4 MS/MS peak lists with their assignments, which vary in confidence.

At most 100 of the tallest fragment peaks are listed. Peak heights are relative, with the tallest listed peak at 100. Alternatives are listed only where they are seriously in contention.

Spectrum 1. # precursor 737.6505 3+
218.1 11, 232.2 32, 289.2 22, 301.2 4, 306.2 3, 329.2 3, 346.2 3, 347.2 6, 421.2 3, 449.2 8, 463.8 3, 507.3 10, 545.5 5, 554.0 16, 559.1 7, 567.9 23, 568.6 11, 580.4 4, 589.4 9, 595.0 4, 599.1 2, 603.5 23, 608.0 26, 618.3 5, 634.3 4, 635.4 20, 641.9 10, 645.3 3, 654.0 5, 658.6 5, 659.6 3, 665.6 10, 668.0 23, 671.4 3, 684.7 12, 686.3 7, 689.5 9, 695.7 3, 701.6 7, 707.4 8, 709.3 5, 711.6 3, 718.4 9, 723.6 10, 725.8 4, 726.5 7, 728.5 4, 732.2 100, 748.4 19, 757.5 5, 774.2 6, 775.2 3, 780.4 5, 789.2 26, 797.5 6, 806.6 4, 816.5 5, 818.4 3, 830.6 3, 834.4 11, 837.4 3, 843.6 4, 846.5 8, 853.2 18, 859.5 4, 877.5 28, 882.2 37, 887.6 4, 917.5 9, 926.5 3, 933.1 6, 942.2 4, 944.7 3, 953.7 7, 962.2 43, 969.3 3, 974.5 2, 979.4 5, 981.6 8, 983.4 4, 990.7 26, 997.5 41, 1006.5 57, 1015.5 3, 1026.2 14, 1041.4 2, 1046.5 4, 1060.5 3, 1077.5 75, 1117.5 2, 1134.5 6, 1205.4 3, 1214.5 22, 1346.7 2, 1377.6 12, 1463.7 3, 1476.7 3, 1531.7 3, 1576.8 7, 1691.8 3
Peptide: C(cam)GAC(cam)GKTVYHAEEIQC(cam)N(deam)GR [near certain, 99%]
Marked peaks: 232.2 -> y2 | 347.2 -> y3 | 507.3 -> y4 | 635.4 -> y5 | 748.4 -> y6 | 877.5 -> y7 | 1006.5 -> y8 | 1077.5 -> y9 | 1214.5 -> y10 | 608.0 -> y10(2+) | 1377.6 -> y11 | 689.5 -> y11(2+) | 1476.7 -> y12 | 882.2 -> y15(2+) | 962.2 -> y16(2+) | 641.9 -> y16(3+) | 665.6 -> y17(3+) | 1026.2 -> y18(2+) | 684.7 -> y18(3+) | 218.1 -> b2 | 289.2 -> b3 | 449.2 -> b4 | 634.3 -> b6 | 834.4 -> b8 | 1134.5 -> b10 | 567.9 -> b10(2+) | 603.5 -> b11(2+) | 668.0 -> b12(2+) | 1463.7 -> b13 | 1576.8 -> b14 | 933.1 -> b16(2+) | 990.7 -> b17(2+) | 329.2 -> y3-18 | 618.3 -> y5-17 | 859.5 -> y7-18 | 1060.5 -> y9-17 | 816.5 -> b8-18 | 979.4 -> b9-18 | 1117.5 -> b10-17 | 723.6 -> b13-18(2+) | 981.6 -> b17-18(2+) | 421.2 -> a4 | 707.4 -> a7 | 789.2 -> b14(2+) or y13(2+) | 853.2 -> b15(2+) or y14(2+) | 997.5 -> y17(2+) or b9

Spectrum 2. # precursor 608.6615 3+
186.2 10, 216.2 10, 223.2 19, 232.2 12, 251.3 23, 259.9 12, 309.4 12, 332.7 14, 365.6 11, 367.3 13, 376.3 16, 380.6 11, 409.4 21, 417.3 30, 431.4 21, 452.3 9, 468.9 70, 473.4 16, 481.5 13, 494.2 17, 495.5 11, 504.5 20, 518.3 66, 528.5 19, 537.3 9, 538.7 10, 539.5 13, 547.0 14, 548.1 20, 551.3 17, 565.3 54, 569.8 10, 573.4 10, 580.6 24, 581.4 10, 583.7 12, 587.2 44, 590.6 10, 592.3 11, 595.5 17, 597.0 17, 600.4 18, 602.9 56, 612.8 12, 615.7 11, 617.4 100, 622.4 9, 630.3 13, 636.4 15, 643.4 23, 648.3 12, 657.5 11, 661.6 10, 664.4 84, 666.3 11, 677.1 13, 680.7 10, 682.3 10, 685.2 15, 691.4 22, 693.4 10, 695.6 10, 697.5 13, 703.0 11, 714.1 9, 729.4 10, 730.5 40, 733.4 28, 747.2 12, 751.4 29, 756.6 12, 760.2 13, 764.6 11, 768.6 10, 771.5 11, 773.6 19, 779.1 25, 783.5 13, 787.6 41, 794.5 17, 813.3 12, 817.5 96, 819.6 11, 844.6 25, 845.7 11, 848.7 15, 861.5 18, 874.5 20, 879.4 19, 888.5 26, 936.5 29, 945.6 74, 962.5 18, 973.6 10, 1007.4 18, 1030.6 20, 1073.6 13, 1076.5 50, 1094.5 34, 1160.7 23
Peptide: HIQN(deam)AVSQGASIVTGGKR [likely, 65%]; alternatively HIQ(deam)NAVSQGASIVTGGKR [long shot, 35%]
Marked peaks for the leading candidate: 417.3 -> y4 | 518.3 -> y5 | 617.4 -> y6 | 730.5 -> y7 | 817.5 -> y8 | 888.5 -> y9 | 945.6 -> y10 | 473.4 -> y10(2+) | 1073.6 -> y11 | 1160.7 -> y12 | 787.6 -> y16(2+) | 494.2 -> b4 | 565.3 -> b5 | 664.4 -> b6 | 332.7 -> b6(2+) | 751.4 -> b7 | 376.3 -> b7(2+) | 879.4 -> b8 | 936.5 -> b9 | 468.9 -> b9(2+) | 1007.4 -> b10 | 504.5 -> b10(2+) | 1094.5 -> b11 | 600.4 -> y6-17 | 861.5 -> b8-18 | 1076.5 -> b11-18 | 537.3 -> y11(2+) or a5 | 602.9 -> parent-18(3+)

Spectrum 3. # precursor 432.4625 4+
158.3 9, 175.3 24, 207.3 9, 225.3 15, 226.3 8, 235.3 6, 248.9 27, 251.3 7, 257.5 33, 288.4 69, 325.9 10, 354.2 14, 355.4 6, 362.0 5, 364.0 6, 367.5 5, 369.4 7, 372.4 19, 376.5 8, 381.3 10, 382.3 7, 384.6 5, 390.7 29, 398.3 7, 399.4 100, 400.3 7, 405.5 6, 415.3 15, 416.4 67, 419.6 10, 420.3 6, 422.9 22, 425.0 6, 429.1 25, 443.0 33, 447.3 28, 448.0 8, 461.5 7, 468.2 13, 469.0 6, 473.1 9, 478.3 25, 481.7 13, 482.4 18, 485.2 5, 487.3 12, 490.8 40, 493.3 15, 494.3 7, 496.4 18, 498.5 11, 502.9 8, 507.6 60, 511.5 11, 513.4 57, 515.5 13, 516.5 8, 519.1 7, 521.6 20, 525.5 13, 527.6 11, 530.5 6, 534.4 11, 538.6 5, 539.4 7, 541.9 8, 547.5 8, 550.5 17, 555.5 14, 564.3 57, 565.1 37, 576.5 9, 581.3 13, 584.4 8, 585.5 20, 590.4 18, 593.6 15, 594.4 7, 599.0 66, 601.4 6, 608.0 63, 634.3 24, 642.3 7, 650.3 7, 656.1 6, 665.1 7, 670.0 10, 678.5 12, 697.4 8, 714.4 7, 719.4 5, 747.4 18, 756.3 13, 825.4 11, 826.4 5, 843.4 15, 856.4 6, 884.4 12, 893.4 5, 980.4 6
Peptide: FSHFDLHENSPQIR [near certain, 99%]
Marked peaks: 175.3 -> y1 | 288.4 -> y2 | 416.4 -> y3 | 513.4 -> y4 | 257.5 -> y4(2+) | 714.4 -> y6 | 843.4 -> y7 | 490.8 -> y8(2+) | 547.5 -> y9(2+) | 678.5 -> y11(2+) | 527.6 -> y13(3+) | 235.3 -> b2 | 372.4 -> b3 | 634.3 -> b5 | 884.4 -> b7 | 443.0 -> b7(2+) | 507.6 -> b8(2+) | 564.3 -> b9(2+) | 608.0 -> b10(2+) | 496.4 -> y4-17 | 354.2 -> b3-18 | 555.5 -> b9-18(2+) | 599.0 -> b10-18(2+) | 498.5 -> b8-18(2+) or y12(3+)

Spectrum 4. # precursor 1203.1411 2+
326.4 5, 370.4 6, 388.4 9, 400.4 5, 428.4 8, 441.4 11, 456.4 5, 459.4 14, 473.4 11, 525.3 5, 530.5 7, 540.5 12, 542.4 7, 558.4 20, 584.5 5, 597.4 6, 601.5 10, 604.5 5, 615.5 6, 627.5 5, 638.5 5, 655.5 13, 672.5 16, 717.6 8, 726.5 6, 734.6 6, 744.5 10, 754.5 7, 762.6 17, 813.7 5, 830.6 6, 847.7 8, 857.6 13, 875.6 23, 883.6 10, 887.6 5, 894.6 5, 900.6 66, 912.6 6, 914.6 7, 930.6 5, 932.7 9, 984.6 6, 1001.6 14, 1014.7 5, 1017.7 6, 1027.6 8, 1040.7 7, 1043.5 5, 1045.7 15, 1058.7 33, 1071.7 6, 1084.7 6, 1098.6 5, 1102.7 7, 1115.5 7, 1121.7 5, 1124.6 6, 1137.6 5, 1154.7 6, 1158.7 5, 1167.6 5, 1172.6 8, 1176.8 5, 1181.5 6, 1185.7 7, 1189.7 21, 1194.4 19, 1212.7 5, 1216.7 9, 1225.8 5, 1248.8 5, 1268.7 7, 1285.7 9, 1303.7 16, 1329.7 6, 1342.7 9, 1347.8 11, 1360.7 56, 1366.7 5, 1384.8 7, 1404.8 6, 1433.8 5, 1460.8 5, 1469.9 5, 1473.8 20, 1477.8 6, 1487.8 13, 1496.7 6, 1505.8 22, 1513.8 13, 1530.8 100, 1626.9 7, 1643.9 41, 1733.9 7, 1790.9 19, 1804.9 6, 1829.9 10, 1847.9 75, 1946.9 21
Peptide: ASKTAVGFIGLGNMGTPMAQNLVK [near certain, 99%]
Marked peaks: 473.4 -> y4 | 601.5 -> y5 | 672.5 -> y6 | 900.6 -> y8 | 1001.6 -> y9 | 1058.7 -> y10 | 1189.7 -> y11 | 1303.7 -> y12 | 1360.7 -> y13 | 1473.8 -> y14 | 1530.8 -> y15 | 1643.9 -> y16 | 1790.9 -> y17 | 1847.9 -> y18 | 1946.9 -> y19 | 388.4 -> b4 | 459.4 -> b5 | 558.4 -> b6 | 615.5 -> b7 | 762.6 -> b8 | 875.6 -> b9 | 932.7 -> b10 | 1045.7 -> b11 | 1102.7 -> b12 | 1216.7 -> b13 | 1347.8 -> b14 | 1404.8 -> b15 | 1505.8 -> b16 | 1733.9 -> b18 | 1804.9 -> b19 | 456.4 -> y4-17 | 584.5 -> y5-17 | 655.5 -> y6-17 | 883.6 -> y8-17 | 984.6 -> y9-17 | 1040.7 -> y10-18 | 1172.6 -> y11-17 | 1285.7 -> y12-18 | 1342.7 -> y13-18 | 1513.8 -> y15-17 | 1626.9 -> y16-17 | 1829.9 -> y18-18 | 370.4 -> b4-18 | 441.4 -> b5-18 | 540.5 -> b6-18 | 597.4 -> b7-18 | 744.5 -> b8-18 | 857.6 -> b9-18 | 914.6 -> b10-18 | 1027.6 -> b11-18 | 1084.7 -> b12-18 | 1329.7 -> b14-18 | 1487.8 -> b16-18 | 530.5 -> a6 | 734.6 -> a8 | 847.7 -> a9 | 1017.7 -> a11 | 1194.4 -> parent-18(2+)

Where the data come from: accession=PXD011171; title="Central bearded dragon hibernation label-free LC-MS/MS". Source species: Pogona vitticeps. The proteins were cleaved with trypsin. Source instrument: Orbitrap Fusion Lumos. Fragments were measured at unit resolution, so match them within 0.5 m/z.